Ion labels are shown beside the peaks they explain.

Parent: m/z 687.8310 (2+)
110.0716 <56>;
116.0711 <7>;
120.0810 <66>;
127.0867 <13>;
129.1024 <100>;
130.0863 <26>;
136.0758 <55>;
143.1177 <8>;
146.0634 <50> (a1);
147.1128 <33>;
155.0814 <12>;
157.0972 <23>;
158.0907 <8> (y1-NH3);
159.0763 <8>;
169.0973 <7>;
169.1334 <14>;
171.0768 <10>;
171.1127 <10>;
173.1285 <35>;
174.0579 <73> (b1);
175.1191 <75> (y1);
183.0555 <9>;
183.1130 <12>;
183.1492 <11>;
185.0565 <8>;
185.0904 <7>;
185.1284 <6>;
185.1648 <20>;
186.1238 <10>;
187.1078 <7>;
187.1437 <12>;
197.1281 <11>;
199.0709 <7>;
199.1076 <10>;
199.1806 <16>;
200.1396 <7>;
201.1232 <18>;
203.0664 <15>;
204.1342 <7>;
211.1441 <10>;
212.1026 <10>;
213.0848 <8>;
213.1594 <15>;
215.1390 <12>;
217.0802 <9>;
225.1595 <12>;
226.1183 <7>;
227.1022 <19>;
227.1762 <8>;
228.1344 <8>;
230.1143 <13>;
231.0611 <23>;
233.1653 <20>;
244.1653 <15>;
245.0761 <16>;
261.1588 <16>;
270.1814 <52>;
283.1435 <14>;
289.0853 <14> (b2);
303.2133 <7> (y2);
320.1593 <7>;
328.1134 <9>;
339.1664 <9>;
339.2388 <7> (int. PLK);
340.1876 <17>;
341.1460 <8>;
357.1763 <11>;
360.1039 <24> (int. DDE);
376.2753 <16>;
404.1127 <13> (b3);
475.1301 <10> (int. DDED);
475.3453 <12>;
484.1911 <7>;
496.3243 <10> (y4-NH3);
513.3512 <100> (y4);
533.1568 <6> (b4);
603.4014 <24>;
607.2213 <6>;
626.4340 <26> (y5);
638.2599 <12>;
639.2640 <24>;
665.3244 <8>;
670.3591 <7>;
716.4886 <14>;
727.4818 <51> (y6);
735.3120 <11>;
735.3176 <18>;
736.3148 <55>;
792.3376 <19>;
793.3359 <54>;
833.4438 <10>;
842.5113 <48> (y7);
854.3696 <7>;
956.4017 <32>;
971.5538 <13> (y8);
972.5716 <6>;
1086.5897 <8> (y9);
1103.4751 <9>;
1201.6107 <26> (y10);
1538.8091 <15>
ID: [Acetyl]-MDDEDTLPLKR
Probability correct: 99%
Molecular formula: C57H95N15O22S; Monoisotopic mass: 1373.6497 Da; Share of listed intensity explained: 29%; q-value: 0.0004

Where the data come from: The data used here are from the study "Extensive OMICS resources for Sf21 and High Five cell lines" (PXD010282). The study covers Spodoptera frugiperda and Trichoplusia ni. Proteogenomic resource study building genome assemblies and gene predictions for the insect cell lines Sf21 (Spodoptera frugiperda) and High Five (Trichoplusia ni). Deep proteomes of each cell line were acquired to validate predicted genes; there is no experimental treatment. The sample: strain: Sf21; material: cells; extract: tryptic peptides, high pH reversed-phase prefractionated; method: MaxQuant Andromeda peak list, HCD FTMS. Proteins were subjected to digestion with trypsin. Note that fragments of known charge are reported as if singly charged.